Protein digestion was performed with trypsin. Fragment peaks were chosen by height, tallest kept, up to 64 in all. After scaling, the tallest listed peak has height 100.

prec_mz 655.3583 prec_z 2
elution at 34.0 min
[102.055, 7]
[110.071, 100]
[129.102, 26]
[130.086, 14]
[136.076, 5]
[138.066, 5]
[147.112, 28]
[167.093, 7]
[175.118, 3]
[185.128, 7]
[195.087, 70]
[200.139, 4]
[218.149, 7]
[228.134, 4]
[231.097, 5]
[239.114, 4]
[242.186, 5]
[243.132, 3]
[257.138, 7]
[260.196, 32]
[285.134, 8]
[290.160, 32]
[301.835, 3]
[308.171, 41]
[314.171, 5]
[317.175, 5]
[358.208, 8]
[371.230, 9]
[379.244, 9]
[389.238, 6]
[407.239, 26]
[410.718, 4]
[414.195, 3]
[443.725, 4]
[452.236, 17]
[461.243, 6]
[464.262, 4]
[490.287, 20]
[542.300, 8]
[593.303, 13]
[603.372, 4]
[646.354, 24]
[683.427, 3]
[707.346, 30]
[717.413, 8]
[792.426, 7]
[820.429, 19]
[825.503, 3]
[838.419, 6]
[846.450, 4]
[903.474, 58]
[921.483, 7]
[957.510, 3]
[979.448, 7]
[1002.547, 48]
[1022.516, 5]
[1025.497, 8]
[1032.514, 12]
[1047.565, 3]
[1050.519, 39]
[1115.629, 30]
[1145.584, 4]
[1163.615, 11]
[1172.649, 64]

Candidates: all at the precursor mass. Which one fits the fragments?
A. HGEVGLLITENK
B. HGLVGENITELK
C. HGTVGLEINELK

Answer: B

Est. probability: 99%
Annotation: 110.071 = H immonium, 195.087 = b2, 1172.649 = y11, 903.474 = y8, 1002.547 = y9, 308.171 = b3, 1050.519 = b10, 260.196 = y2, 290.160 = b3-H2O, 1115.629 = y10, 707.346 = b7, 147.112 = y1, 129.102 = y1-H2O, 407.239 = b4, 646.354 = precursor-H2O^2, 490.287 = y4, 820.429 = b8, 452.236 = y8^2, 130.086 = y1-NH3, 593.303 = b6, 1032.514 = b10-H2O, 1163.615 = b11, 371.230 = y3-H2O, 379.244 = a4, 717.413 = y6, 167.093 = a2, 102.055 = E immonium, 921.483 = b9, 461.243 = b9^2, 389.238 = y3, 242.186 = y2-H2O, 231.097 = internal TE, 846.450 = y7, 464.262 = b5, 443.725 = y8-NH3^2, 410.718 = b8^2, 1145.584 = b11-H2O, 200.139 = internal NI-CO, 603.372 = y5, 228.134 = internal NI, 414.195 = internal GENI, 243.132 = internal EL